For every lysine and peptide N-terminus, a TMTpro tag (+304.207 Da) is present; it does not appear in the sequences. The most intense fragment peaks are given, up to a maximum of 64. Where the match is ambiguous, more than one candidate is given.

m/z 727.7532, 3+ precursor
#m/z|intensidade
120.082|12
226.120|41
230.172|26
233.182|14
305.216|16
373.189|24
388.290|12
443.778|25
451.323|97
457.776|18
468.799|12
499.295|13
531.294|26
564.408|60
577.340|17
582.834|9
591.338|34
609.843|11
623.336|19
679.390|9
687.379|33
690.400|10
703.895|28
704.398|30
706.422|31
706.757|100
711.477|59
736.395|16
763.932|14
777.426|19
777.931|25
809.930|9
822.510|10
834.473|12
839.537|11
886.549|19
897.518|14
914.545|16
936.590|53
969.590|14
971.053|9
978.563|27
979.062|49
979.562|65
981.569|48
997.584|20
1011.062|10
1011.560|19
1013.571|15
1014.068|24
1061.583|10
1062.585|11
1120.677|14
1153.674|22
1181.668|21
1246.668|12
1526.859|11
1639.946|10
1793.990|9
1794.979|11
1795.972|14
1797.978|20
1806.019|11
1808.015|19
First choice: NREPLM[+15.9949]PSPQFIK
Certainty: 0.99
Chemical formula: C86[13C]14H163N21[15N]4O26S
Calculated monoisotopic mass: 2180.2273 Da
Cleavages seen: 7 of 12
Order taken from the database: N1-L5, P7-S8
Ion assignments: {"y1": 451.32, "y2": 564.41, "y3": 711.48, "y4": 839.54, "y5": 936.59, "y5²⁺": 468.80, "y7": 1120.68, "b5": 914.55, "b5²⁺": 457.78, "b6": 1061.58, "b6²⁺": 531.29, "b8²⁺": 623.34, "y4-NH3": 822.51, "b3-NH3": 687.38, "b5-NH3": 897.52, "b6-CH4SO": 997.58, "b8-CH4SO": 1181.67, "a5": 886.55, "prec-CH4SO³⁺": 706.42, "internal-PQF": 373.19, "immonium F": 120.08, "tag ion": 305.22, "b6 iso1": 1062.59}

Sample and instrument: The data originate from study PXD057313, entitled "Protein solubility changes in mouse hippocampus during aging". The sample originates from Mus musculus. Sample details: run type: fraction series; material: hippocampus; fraction: 9. Digestion of the proteins employed trypsin. Data were collected with HCD fragmentation on Orbitrap Exploris 480.